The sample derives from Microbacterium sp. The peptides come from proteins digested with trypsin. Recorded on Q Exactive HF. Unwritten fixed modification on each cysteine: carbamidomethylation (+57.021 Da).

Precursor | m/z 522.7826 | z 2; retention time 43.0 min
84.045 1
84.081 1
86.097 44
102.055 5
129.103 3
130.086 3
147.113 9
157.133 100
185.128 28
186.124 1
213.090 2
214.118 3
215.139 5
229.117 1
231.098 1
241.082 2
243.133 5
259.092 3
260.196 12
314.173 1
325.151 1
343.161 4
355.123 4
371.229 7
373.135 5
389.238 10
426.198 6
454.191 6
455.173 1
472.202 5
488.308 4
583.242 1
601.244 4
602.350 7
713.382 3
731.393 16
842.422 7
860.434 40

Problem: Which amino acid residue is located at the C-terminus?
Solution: K, lysine.

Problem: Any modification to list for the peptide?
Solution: Nope.

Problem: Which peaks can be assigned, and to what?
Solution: 84.045 [imm(E-H2O)]; 84.081 [imm(K-NH3)]; 86.097 [imm(L/I)]; 102.055 [imm(E)]; 129.103 [y1-H2O]; 130.086 [y1-NH3]; 147.113 [y1]; 157.133 [a2]; 185.128 [b2]; 186.124 [int. NV-CO]; 214.118 [int. NV]; 215.139 [int. LE-CO]; 229.117 [int. VE]; 231.098 [int. EE-CO]; 241.082 [int. EE-H2O]; 243.133 [int. LE]; 259.092 [int. EE]; 260.196 [y2]; 314.173 [b3]; 325.151 [int. ENV-H2O]; 343.161 [int. ENV]; 355.123 [int. EEN-H2O]; 371.229 [y3-H2O]; 373.135 [int. EEN]; 389.238 [y3]; 472.202 [int. EENV]; 488.308 [y4]; 602.350 [y5]; 713.382 [y6-H2O]; 731.393 [y6]; 842.422 [y7-H2O]; 860.434 [y7]

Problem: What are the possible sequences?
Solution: ALEENVELK
Probability correct: 0.99

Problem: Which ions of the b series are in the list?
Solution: b2 and b3.

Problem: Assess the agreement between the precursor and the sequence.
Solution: Theory gives m/z 522.7822; the error is then +0.7 ppm.

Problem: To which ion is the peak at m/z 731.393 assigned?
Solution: That's y6 at m/z 731.393, in other words the last 6 residues (ENVELK), charge 1+.

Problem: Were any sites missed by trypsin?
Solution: None present.